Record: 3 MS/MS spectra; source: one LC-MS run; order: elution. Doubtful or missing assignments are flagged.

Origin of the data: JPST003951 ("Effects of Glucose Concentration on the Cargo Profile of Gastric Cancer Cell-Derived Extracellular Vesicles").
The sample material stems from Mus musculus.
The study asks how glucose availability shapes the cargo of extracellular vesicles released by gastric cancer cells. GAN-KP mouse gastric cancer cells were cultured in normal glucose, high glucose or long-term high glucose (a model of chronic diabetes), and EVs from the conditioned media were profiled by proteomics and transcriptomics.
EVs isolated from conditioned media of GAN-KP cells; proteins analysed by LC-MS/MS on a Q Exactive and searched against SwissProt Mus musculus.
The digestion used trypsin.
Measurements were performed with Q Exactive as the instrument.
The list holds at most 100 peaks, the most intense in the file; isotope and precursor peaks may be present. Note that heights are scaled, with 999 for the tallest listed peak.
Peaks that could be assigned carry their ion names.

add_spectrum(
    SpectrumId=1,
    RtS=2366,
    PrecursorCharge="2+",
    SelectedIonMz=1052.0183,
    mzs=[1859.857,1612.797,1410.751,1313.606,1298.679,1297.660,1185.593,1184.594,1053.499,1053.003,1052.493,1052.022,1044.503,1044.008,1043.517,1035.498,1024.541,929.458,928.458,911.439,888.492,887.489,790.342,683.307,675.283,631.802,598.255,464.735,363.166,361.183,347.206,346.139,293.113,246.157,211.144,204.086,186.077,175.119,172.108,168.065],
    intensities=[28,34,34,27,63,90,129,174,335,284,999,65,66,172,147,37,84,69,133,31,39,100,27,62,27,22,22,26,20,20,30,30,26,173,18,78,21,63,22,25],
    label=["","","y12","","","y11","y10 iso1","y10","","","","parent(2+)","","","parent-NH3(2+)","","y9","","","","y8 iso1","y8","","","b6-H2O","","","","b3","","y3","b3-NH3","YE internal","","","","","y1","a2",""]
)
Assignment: QAYESNLIC(+57.02)HGLQLEATR [probable]

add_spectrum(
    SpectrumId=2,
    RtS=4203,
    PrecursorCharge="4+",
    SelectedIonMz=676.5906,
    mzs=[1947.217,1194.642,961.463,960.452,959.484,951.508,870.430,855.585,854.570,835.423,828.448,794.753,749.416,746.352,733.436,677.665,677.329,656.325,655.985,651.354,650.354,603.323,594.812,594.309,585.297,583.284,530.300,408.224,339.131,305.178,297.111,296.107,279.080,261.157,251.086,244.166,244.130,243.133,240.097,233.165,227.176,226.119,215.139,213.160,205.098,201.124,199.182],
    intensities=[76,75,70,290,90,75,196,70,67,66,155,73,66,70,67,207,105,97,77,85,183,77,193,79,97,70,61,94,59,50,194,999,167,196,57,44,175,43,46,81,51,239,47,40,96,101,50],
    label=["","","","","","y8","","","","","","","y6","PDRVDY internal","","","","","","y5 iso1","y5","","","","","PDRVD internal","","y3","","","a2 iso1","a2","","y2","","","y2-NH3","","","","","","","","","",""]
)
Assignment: C(+57.02)YPDRVDYVDKVLETTVEIFNK [uncertain]

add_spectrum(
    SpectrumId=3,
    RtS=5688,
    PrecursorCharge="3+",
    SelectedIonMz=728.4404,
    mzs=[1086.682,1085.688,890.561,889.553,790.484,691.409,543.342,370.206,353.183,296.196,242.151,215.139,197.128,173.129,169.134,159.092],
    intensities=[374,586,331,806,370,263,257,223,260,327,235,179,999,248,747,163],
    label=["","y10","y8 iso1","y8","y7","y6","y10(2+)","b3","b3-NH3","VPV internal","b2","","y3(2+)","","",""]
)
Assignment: QIQIAQLFGVPVVVALNVFK [probable]